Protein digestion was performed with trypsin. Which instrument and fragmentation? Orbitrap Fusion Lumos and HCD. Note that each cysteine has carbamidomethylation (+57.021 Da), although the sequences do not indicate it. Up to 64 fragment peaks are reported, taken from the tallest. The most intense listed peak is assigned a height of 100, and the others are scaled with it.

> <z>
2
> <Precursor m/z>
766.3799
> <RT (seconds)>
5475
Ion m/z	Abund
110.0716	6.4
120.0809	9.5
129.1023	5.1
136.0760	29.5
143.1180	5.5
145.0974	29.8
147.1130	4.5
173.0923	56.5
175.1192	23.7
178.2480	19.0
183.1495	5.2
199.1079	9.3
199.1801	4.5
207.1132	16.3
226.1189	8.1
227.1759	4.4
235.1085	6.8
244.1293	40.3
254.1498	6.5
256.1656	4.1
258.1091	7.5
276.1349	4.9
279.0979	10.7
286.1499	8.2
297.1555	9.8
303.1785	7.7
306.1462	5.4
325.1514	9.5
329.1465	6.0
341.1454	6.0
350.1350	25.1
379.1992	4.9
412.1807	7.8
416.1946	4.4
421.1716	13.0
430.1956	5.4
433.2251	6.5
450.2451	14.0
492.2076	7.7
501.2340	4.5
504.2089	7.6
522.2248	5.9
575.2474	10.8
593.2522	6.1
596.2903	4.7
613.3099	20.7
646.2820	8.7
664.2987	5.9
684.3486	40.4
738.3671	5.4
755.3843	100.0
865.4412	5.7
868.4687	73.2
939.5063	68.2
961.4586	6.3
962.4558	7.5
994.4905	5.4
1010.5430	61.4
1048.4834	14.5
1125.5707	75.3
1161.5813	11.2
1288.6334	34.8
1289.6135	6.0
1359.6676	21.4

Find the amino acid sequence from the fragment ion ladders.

Given a precursor m/z of 766.3799 and a charge of 2+, the neutral mass equals 1530.745 Da.

We read the y series from the C-terminus, starting from water plus a proton (19.018):
y1 175.1192: +156.1014 = R
y2 303.1785: +128.0593 = Q
y3 450.2451: +147.0666 = F
y4 613.3099: +163.0648 = Y
y5 684.3486: +71.0387 = A
y6 755.3843: +71.0357 = A
y7 868.4687: +113.0844 = L/I
y8 939.5063: +71.0376 = A
y9 1010.5430: +71.0367 = A
y10 1125.5707: +115.0277 = D
y11 1288.6334: +163.0627 = Y
y12 1359.6676: +71.0342 = A
The whole peptide (MH+) lies 172.08 above the last y ion, matching maybe A + T; order not shown

Beginning at a proton (1.007), read the b ions from the N-terminus:
b2 173.0923: +172.0850 = maybe A + T; order not shown
b3 244.1293: +71.0370 = A
b5 522.2248: +278.0955 = maybe D + Y, or F + M, or M + M(+15.99); order not shown
b6 593.2522: +71.0274 = A
b7 664.2987: +71.0465 = A

Together the steps give [172.0850 Da]AYDAALAAYFQR, with each open stretch written as its mass. Leu and Ile weigh the same, so both are written L.

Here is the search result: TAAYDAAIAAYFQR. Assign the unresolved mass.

Gap 172.0850 -> TA (172.085)
The peptide's calculated mass is 1530.747 Da.

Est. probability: 99%
Assigned peaks: y1 175.1192, y2 303.1785, y3 450.2451, y4 613.3099, y5 684.3486, y6 755.3843, y7 868.4687, y8 939.5063, y9 1010.5430, y10 1125.5707, y11 1288.6334, y12 1359.6676, b2 173.0923, b3 244.1293, b5 522.2248, b6 593.2522, b7 664.2987, y2-NH3 286.1499, b3-H2O 226.1189, b5-H2O 504.2089, b6-H2O 575.2474, b7-H2O 646.2820, a2 145.0974, int(AY-CO) 207.1132, int(AY) 235.1085, int(AAI) 256.1656, int(DAA) 258.1091, int(FQ) 276.1349, int(YD) 279.0979, int(AAY) 306.1462, int(AYD) 350.1350, int(AAYD) 421.1716, imm F 120.0809, imm Y 136.0760